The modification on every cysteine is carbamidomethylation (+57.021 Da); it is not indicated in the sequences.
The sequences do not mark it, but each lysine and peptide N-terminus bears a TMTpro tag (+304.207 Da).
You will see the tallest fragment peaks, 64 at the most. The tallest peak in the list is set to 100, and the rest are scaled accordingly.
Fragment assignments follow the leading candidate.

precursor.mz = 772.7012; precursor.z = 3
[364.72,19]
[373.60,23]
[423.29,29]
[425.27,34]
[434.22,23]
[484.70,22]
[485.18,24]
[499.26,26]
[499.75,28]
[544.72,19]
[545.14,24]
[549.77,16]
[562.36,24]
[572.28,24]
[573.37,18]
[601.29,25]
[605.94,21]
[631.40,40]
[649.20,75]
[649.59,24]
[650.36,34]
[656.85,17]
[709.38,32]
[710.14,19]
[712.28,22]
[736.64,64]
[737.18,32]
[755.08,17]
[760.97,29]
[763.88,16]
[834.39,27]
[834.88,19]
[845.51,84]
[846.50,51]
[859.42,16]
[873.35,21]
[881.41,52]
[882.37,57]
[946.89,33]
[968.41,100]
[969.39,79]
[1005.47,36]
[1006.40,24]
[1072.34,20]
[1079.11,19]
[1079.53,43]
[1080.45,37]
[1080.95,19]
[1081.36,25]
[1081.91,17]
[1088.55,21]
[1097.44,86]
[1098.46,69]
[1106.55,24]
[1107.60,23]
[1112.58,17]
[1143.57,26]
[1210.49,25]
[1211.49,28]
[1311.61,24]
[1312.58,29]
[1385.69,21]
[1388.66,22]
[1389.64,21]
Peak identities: y(3) (425.27), b(1) (434.22), y(8)²⁺ (484.70), b(2) (562.36), y(4) (572.28), b(8)-H2O²⁺ (601.29), y(10)²⁺ (605.94), y(5) (709.38), y(12)²⁺ (736.64), y(14)²⁺ (834.39), b(5) (845.51), b(5) 13C (846.50), y(7) (881.41), b(14)²⁺ (946.89), y(8) (968.41), b(6) (1005.47), b(6) 13C (1006.40), b(7)-H2O (1088.55), y(9) (1097.44), y(9) 13C (1098.46), b(7) (1106.55), y(10) (1210.49), y(11) (1311.61)
Top candidate: EQSPVCTLESGDHFSYR
Match confidence: 0.99
Modified residues: only the fixed ones; Monoisotopic mass: 2315.0813 Da; Precursor mass error: +0.2 ppm; Matched intensity: 46%; Cleavages seen: 12 of 16; Source protein: Purine nucleoside phosphorylase (KY5_2061c, A0A291Q5T4); Protein positions: 212-228; Species: Streptomyces formicae; Observed mass: 2315.082 Da; Order not fixed by the main ion series: P4-V5, G11-D12, S15-R17

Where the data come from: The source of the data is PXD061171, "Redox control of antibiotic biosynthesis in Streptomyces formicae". The sample analysed here came from Streptomyces formicae. Sample conditions: material: whole-cell biomass; medium: SFM agar; time: 5 days growth. Cleaved with trypsin. Mass spectrometer: Orbitrap Eclipse. Fragmentation method: CID. Fragment m/z values are accurate only to about 0.5.